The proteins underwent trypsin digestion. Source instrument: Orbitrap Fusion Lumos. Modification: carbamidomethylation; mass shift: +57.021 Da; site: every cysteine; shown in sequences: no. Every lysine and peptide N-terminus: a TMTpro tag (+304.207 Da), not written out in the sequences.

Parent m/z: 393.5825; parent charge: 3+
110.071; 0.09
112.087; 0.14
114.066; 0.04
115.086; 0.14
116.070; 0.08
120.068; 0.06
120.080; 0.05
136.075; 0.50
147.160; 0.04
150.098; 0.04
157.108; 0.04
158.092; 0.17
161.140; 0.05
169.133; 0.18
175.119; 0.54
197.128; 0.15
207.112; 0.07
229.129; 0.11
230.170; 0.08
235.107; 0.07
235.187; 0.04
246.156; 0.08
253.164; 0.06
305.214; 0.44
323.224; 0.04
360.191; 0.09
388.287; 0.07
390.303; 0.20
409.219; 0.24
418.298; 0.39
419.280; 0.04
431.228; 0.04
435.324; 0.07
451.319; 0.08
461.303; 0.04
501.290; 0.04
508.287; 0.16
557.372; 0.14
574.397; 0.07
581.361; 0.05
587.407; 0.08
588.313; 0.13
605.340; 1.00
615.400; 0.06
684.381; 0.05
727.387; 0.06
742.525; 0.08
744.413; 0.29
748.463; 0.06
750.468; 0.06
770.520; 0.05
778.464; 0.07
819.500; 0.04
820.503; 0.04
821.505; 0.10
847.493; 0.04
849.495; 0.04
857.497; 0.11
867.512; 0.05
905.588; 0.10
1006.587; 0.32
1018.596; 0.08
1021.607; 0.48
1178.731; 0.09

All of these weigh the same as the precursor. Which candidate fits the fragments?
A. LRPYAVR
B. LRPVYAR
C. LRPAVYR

Answer: B (LRPVYAR). Matched b and y fragment ions: 5 for A, 8 for B and 5 for C.

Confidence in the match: secure
Assigned peaks: {"y1": 175.119, "y2": 246.156, "y3": 409.219, "y4": 508.287, "y5": 605.340, "b1": 418.298, "b2": 574.397, "b4": 770.520, "y1-H2O": 157.108, "y1-NH3": 158.092, "y2-NH3": 229.129, "y5-NH3": 588.313, "y6-NH3": 744.413, "b2-NH3": 557.372, "a1": 390.303, "a4": 742.525, "precursor": 1178.731, "internal PV-CO": 169.133, "internal PV": 197.128, "internal YA-CO": 207.112, "internal YA": 235.107, "internal PVY": 360.191, "internal PVYA": 431.228, "R-NH3 immonium": 112.087, "Y immonium": 136.075, "cleaved tag": 305.214}